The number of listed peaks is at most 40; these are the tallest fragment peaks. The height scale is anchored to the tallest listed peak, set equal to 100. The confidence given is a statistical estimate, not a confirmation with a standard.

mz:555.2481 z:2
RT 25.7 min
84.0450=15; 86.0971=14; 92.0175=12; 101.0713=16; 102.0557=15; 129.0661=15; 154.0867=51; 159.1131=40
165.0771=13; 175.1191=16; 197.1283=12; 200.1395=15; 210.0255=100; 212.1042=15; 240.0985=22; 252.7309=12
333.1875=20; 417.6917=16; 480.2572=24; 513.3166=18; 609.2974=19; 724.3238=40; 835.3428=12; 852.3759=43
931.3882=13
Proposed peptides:
- EQQDEFSAR (prob. 99%)
Mods: none
Elemental formula: C45H68N14O19
Monoisotopic mass: 1108.4785 Da
Mass error: +2.8 ppm
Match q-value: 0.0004
Protein match: Probable acetyl-CoA acetyltransferase (RAM_08015, A0A9R0U702)
Protein positions: 173-181
Species: Amycolatopsis mediterranei
Measured neutral mass: 1108.482 Da
Stretches of unproven order: E1-Q2, S7-A8
Fragment matches:
imm(E-H2O): 84.0450
imm(Q): 101.0713
a1+: 102.0557
y1+: 175.1191
b2-H2O+: 240.0985
y3+: 333.1875
y7-H2O++: 417.6917
y4+: 480.2572
y5+: 609.2974
y6+: 724.3238
y7+: 852.3759

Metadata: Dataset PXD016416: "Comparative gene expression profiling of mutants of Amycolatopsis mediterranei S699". The sample comes from Amycolatopsis mediterranei S699. Experimental condition: material: cells. The protein sample was treated with trypsin for digestion. The instrument in this experiment was Q Exactive.